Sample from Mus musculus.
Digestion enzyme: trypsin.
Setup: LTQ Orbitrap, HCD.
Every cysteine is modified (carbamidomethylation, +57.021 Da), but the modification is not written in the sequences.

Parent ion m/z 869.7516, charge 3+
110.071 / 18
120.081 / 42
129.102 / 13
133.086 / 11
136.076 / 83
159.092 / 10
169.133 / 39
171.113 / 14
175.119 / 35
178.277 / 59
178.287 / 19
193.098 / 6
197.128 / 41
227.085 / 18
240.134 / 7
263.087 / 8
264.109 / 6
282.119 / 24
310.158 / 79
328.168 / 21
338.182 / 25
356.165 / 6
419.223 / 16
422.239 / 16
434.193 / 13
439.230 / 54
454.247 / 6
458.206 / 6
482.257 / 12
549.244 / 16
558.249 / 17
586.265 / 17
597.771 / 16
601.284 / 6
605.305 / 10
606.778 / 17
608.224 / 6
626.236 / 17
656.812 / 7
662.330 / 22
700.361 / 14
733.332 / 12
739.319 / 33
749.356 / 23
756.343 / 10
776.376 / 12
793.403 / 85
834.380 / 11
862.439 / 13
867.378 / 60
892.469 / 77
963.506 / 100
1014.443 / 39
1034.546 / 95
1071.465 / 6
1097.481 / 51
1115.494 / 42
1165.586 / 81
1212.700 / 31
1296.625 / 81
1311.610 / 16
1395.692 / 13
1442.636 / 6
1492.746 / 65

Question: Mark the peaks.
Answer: 175.119: y1 +R, 338.182: y2 +Y, 439.230: y3 +T, 793.403: y4 +K(bio), 892.469: y5 +V, 963.506: y6 +A, 482.257: y6++, 1034.546: y7 +A, 1165.586: y8 +M, 1296.625: y9 +M, 1395.692: y10 +V, 1492.746: y11 +P, 282.119: b3 +SGH, 626.236: b6 +PSC, 739.319: b7 +L, 867.378: b8 +Q, 434.193: b8++, 1014.443: b9 +F, 1115.494: b10 +T, 558.249: b10++, 606.778: b11++ +P, 1311.610: b12 +V, 776.376: y4-NH3, 264.109: b3-H2O, 608.224: b6-H2O, 1097.481: b10-H2O, 549.244: b10-H2O++, 597.771: b11-H2O++, 169.133: int PV-CO, 171.113: int AV, 197.128: int PV, 263.087: int MM, 328.168: int PVM, 454.247: int VK(bio), 458.206: int PSCL, 586.265: int PSCLQ, 601.284: int PVMMAA, 733.332: int PSCLQF, 110.071: imm. H, 120.081: imm. F, 136.076: imm. Y

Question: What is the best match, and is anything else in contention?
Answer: SGHPSCLQFTPVMMAAVK(bio)TYR
Chance of being right: 90%

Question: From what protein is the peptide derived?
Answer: Zinc finger protein ubi-d4 (Dpf2, Q61103), residues 301 to 321.

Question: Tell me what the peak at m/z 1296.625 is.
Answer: m/z 1296.625 is identified as y9, representing the last 9 residues (MMAAVKTYR), charge 1+.

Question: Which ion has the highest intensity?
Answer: m/z 963.506 = y6; the last 6 residues (AVKTYR), charge 1+.